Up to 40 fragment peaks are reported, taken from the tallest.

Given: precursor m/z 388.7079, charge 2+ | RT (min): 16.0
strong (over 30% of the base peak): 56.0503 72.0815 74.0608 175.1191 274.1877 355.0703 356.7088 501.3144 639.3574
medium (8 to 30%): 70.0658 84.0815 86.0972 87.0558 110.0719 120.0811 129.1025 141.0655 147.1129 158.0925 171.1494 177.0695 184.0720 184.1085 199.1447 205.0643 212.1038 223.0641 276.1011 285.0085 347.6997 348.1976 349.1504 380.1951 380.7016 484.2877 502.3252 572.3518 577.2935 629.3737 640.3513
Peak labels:
m/z 175.1191: y1 +R
m/z 274.1877: y2 +V
m/z 501.3144: y4 +NL
m/z 572.3518: y5 +A
m/z 629.3737: y6 +G
m/z 205.0643: b2 +M(ox)G
m/z 276.1011: b3 +A
m/z 158.0925: y1-NH3
m/z 484.2877: y4-NH3
m/z 141.0655: b2-CH4SO
m/z 212.1038: b3-CH4SO
m/z 177.0695: a2
m/z 356.7088: prec-CH4SO++
m/z 380.1951: prec-NH3++
m/z 72.0815: immonium V
m/z 86.0972: immonium L/I
m/z 87.0558: immonium N
Proposed peptides:
- M(ox)GANLVR - near certain
Modified residues: oxidation on M1
Elemental formula: C31H57N11O10S
Monoisotopic mass: 775.4011 Da
Mass error: +0.2 ppm
Bond coverage: 5 of 6
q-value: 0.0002
Measured neutral mass: 775.401 Da

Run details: Species sampled: Frankia alni ACN14a. Experimental condition: strain: ACN14a. Proteins were digested with trypsin. Acquisition was done on Q Exactive.